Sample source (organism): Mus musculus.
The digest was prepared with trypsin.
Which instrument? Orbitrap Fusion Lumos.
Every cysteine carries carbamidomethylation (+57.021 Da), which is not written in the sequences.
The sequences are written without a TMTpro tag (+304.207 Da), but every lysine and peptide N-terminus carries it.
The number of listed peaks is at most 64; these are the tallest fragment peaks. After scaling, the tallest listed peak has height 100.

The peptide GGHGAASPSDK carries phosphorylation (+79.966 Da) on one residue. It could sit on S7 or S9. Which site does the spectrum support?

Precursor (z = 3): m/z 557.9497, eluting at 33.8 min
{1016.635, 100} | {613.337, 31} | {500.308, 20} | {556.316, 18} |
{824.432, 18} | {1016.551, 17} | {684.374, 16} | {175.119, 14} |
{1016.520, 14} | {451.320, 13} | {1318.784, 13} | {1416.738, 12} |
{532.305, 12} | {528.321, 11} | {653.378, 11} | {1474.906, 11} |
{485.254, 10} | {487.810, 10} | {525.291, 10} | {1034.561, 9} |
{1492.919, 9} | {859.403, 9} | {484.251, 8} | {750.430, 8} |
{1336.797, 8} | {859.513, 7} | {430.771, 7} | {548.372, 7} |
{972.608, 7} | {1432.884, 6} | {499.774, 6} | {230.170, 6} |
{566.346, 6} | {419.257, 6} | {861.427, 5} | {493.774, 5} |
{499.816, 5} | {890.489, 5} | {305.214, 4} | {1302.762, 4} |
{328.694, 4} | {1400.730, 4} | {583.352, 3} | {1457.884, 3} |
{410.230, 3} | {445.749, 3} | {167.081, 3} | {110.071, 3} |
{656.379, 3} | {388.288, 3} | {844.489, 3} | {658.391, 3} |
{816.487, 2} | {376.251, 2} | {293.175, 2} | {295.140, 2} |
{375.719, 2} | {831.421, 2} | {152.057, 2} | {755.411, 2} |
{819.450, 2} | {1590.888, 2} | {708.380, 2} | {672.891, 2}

S7 accounts for y4 2+ at 375.719, y3 at 653.378 and y4 at 750.430, which S9 cannot do. The site of modification is S7; the peptide is GGHGAAS[+79.9663]PSDK.

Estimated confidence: 0.99
Assigned peaks:
mz,ion
110.071,immonium H
305.214,cleaved tag
375.719,y4 2+
410.230,y5-H3PO4 2+
419.257,b2
445.749,y6-H3PO4 2+
451.320,y1
525.291,precursor-H3PO4 3+
528.321,a3
556.316,b3
566.346,y2
613.337,b4
653.378,y3
656.379,a5
684.374,b5
750.430,y4
755.411,b6
819.450,y5-H3PO4
824.432,b7-H3PO4
890.489,y6-H3PO4